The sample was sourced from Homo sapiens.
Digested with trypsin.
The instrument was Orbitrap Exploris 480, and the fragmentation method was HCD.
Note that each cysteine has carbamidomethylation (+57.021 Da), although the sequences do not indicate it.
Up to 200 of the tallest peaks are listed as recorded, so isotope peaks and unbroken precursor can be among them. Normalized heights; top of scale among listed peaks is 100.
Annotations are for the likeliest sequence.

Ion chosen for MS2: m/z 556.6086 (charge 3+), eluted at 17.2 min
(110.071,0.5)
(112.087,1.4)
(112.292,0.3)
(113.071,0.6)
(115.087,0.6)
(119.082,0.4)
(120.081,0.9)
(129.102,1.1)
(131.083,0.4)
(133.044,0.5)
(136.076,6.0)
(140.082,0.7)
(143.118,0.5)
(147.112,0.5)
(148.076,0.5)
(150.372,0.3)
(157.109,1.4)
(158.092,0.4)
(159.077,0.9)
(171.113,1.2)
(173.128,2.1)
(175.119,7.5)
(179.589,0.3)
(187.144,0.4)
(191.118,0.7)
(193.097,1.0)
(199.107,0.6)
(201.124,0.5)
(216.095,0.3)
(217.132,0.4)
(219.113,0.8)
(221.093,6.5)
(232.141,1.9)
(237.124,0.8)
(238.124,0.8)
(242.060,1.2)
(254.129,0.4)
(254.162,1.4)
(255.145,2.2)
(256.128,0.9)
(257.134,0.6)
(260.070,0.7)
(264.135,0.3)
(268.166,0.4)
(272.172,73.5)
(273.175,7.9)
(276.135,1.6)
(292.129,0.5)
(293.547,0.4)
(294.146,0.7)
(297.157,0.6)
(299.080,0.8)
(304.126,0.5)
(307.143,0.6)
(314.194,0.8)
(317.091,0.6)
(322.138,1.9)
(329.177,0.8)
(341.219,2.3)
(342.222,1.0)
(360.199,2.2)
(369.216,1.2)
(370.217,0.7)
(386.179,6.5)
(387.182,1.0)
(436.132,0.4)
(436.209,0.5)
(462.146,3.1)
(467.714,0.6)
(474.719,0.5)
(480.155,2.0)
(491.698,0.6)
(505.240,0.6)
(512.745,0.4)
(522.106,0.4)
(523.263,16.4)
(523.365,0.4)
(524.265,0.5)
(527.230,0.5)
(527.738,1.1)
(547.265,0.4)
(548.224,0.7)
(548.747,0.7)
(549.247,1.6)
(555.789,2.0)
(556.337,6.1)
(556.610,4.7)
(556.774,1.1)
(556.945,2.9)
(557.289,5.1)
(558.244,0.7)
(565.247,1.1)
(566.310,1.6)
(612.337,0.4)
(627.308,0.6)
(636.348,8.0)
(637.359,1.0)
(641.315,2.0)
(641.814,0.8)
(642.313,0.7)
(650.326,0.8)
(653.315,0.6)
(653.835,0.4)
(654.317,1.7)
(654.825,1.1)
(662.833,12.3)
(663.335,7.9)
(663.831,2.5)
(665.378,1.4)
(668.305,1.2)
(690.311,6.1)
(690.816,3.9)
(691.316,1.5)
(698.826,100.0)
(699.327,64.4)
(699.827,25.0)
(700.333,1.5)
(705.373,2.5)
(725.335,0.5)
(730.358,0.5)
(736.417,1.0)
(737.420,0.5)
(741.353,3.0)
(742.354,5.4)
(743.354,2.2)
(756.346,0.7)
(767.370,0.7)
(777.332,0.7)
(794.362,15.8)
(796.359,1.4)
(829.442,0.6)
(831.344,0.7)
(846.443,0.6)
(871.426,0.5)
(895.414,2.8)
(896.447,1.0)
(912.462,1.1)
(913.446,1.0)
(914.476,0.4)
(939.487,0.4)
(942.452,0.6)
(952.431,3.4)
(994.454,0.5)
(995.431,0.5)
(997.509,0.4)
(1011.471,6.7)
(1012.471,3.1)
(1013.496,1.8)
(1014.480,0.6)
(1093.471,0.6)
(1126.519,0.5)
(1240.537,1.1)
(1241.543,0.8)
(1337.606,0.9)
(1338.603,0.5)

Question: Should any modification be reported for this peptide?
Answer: No, nothing to report.

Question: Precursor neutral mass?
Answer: It is 1666.804 Da, since (m/z − 1.00728) × 3 gives that value.

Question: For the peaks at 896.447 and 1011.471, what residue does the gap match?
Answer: The observed gap, 115.024, agrees with the residue mass of aspartate (D), 115.027.

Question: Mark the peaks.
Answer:
m/z 175.119: y1
m/z 272.172: y2
m/z 329.177: y5^2
m/z 566.310: b4
m/z 665.378: b5
m/z 736.417: b6
m/z 896.447: b7
m/z 1011.471: b8
m/z 641.315: b10^2
m/z 698.826: b11^2
m/z 157.109: y1-H2O
m/z 158.092: y1-NH3
m/z 254.162: y2-H2O
m/z 255.145: y2-NH3
m/z 360.199: b6-NH3^2
m/z 994.454: b8-NH3
m/z 690.311: b11-NH3^2
m/z 556.610: precursor^3
m/z 143.118: int VA-CO
m/z 171.113: int VA
m/z 386.179: int DNR
m/z 112.087: R-NH3 immonium
m/z 120.081: F immonium
m/z 133.044: C(cam) immonium
m/z 136.076: Y immonium
m/z 273.175: y2 M+1
m/z 387.182: int DNR M+1
m/z 556.945: precursor^3 M+1
m/z 641.814: b10^2 M+1
m/z 642.313: b10^2 M+2
m/z 690.816: b11-NH3^2 M+1
m/z 691.316: b11-NH3^2 M+2
m/z 699.327: b11^2 M+1
m/z 699.827: b11^2 M+2
m/z 700.333: b11^2 M+3
m/z 737.420: b6 M+1
m/z 1012.471: b8 M+1

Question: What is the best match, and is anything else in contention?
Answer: RFYVVACDNRDPR
ID confidence: 99%

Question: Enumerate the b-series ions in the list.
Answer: b4, b5, b6, b7, b8, b10 and b11.

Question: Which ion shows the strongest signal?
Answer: At m/z 698.826: b11^2, corresponding to the first 11 residues (RFYVVACDNRD), charge 2+.

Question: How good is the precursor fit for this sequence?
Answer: m/z (calc) = 556.6072; error = +2.5 ppm.

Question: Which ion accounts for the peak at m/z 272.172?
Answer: The peak at m/z 272.172 comes from y2, that is, the last 2 residues (PR), charge 1+.